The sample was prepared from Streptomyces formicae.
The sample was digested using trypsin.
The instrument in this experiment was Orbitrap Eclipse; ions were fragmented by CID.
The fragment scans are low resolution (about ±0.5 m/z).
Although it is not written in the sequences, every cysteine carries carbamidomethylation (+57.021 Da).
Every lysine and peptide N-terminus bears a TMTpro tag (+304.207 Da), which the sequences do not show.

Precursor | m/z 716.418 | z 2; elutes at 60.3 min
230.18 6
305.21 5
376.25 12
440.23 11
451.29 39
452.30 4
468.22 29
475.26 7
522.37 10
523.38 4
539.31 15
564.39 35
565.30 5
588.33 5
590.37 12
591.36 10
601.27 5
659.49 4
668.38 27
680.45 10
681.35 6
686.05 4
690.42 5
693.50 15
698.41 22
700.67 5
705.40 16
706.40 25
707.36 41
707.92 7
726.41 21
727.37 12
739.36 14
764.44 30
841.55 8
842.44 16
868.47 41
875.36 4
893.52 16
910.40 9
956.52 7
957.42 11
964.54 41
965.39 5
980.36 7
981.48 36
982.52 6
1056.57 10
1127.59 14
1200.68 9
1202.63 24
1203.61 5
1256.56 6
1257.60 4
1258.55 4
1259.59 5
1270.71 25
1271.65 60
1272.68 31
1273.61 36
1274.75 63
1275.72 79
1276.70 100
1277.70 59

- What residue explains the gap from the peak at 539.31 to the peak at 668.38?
  Between the peaks lies a gap of 129.07, matching glutamate (E), for which the residue mass is 129.04.

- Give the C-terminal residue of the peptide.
  Lysine [K].

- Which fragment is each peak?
  440.23: a1, 451.29: y1, 452.30: y1 isotope, 468.22: b1, 539.31: b2, 564.39: y2, 565.30: y2 isotope, 668.38: b3, 693.50: y3, 707.36: precursor-H2O++, 739.36: b4, 764.44: y4, 868.47: b5, 893.52: y5, 964.54: y6, 965.39: y6 isotope, 981.48: b6, 982.52: b6 isotope

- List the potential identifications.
  YAEAELK, almost certain, 99%

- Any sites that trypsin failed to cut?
  Zero.

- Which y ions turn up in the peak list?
  y1, y2, y3, y4, y5 and y6.

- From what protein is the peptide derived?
  Secreted protein (KY5_3374c, A0A291Q9U0), residues 187 to 193.